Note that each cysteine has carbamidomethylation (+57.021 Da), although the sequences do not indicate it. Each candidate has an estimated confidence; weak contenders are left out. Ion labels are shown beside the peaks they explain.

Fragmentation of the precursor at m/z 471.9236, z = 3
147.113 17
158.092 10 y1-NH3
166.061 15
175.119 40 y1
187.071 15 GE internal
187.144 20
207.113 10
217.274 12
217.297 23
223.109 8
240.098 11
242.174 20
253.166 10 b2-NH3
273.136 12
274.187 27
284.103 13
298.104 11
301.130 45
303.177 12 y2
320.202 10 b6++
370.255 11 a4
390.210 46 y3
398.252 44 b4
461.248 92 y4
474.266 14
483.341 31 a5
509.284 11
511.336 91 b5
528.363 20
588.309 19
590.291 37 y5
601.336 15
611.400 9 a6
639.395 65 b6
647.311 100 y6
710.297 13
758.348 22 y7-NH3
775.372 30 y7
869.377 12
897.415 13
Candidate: LRGALQQGEASQR
Estimated probability: 99%
Other possibilities: none close
Mods: none | Calculated monoisotopic mass: 1412.7484 Da | Mass error: +0.4 ppm | Share of listed intensity explained: 65% | Backbone bonds with an ion: 9 of 12 | Source protein: Pre-B-cell leukemia transcription factor-interacting protein 1 (PBXIP1, A6QLY7) | Residues: 316-328 | Protein's organism: Bos taurus | Residues whose order the peaks leave open: L1-A4

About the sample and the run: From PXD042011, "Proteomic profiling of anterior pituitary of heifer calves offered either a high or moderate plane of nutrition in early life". The sample originates from Bos taurus. Experimental condition: material: anterior pituitary; time: 21 weeks of age. Digestion: trypsin. Spectra from Q Exactive HF, fragmentation method HCD.